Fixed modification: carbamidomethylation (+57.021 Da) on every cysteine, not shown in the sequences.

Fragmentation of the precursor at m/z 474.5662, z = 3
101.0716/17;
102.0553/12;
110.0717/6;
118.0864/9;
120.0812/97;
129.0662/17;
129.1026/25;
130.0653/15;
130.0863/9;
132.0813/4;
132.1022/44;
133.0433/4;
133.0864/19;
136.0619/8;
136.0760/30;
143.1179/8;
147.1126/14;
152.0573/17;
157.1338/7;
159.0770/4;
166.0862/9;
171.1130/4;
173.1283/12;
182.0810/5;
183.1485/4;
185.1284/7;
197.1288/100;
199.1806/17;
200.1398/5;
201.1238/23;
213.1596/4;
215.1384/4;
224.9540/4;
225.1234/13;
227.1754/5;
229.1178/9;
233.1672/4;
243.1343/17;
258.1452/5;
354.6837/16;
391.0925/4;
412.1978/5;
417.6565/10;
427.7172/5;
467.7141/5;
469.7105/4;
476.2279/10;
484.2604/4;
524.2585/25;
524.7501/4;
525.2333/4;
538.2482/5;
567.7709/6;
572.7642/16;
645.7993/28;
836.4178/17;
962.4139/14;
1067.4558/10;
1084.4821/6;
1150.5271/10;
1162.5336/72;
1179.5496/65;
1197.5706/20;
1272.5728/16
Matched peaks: y1+ = 132.1022 | y10++ = 567.7709 | b5++ = 258.1452 | b9++ = 538.2482 | b12++ = 645.7993 | y2-H2O+ = 201.1238 | b12-H2O+ = 1272.5728
Sequence: MVGRAMWGWGASL 90%
Chemical formula: C64H96N18O15S2 | Intensity explained: 13% | Protein: Methyltransferase-like 26 (Mettl26, G5E8X1) | Residues: 189-201 | Neutral mass: 1420.677 Da

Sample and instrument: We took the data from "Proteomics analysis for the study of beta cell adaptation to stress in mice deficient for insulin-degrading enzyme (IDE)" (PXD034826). The material is from Mus musculus. Recorded for this sample: strain: NOD; material: pancreatic islets. For digestion, trypsin was used. The measurements were made on timsTOF. Multiply charged fragments may be listed at their singly charged m/z, since the data were charge-deconvoluted.